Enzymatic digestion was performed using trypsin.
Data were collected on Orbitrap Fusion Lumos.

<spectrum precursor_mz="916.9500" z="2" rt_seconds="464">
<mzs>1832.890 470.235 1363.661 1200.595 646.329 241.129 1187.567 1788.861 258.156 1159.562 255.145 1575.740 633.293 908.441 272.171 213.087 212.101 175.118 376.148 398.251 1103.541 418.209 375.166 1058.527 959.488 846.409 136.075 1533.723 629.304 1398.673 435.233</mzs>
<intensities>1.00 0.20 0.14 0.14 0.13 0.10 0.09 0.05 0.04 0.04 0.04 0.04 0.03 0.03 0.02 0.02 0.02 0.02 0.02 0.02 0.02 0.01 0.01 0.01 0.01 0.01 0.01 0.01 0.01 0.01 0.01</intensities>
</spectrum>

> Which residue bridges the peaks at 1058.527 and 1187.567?
The observed gap, 129.040, agrees with the residue mass of glutamate (E), 129.043.

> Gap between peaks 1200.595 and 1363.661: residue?
Gap of 163.066 observed, consistent with residue mass 163.063 for tyrosine (Y).

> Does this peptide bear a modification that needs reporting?
The answer is no.

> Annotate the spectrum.
  175.118 y1 +R
  272.171 y2 +P
  435.233 y3 +Y
  646.329 y5 +PN
  846.409 y7 +AE
  959.488 y8 +L
  1103.541 y10 +GS
  1200.595 y11 +P
  1363.661 y12 +Y
  1575.740 y14 +PD
  258.156 b2 +TR
  470.235 b4 +PD
  633.293 b5 +Y
  1058.527 b10
  1187.567 b11 +E
  1398.673 b13 +PN
  255.145 y2-NH3
  418.209 y3-NH3
  629.304 y5-NH3
  241.129 b2-NH3
  908.441 precursor-NH3 2+
  1832.890 precursor
  212.101 int PN
  213.087 int PD
  375.166 int PNY
  376.148 int PDY
  136.075 immonium Y

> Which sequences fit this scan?
TRPDYPGSLAEPNYPR (0.99)

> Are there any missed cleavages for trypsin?
No.